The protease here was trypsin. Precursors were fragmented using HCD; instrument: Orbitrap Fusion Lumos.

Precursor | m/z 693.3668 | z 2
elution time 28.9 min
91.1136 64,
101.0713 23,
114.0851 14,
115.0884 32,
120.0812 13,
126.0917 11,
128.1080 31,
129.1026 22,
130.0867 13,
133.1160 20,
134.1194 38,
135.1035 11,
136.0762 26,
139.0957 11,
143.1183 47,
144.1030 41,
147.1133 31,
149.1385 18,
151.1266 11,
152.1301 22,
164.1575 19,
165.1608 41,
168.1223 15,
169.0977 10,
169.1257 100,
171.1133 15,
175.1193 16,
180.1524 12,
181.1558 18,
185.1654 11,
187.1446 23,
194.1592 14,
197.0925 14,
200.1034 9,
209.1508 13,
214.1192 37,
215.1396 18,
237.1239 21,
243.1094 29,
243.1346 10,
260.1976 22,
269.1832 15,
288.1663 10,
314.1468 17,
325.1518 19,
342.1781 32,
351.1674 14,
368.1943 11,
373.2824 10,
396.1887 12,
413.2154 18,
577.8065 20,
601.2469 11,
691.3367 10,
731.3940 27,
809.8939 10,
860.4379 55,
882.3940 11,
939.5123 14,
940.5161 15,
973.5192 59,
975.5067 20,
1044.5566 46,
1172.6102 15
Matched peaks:
y1: 147.1133
y2: 260.1976
y3: 373.2824
y6: 731.3940
y7: 860.4379
y8: 973.5192
y9: 1044.5566
y10: 1172.6102
b2: 214.1192
b3: 342.1781
b4: 413.2154
y1-H2O: 129.1026
y1-NH3: 130.0867
y10-H2O^2+: 577.8065
b2-NH3: 197.0925
b3-NH3: 325.1518
b4-NH3: 396.1887
int NQA: 314.1468
imm. Q: 101.0713
Candidate: VNQALENDEIIK
How sure: 99%
Next best: none close
PTMs: none | Formula: C59H100N16O22 | Monoisotopic mass: 1384.7198 Da | Mass error: -0.5 ppm | Intensity explained: 34% | Bond coverage: 8 of 11 | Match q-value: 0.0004 | Neutral mass: 1384.719 Da | Residues the ladder does not order: V1-N2, N7-E9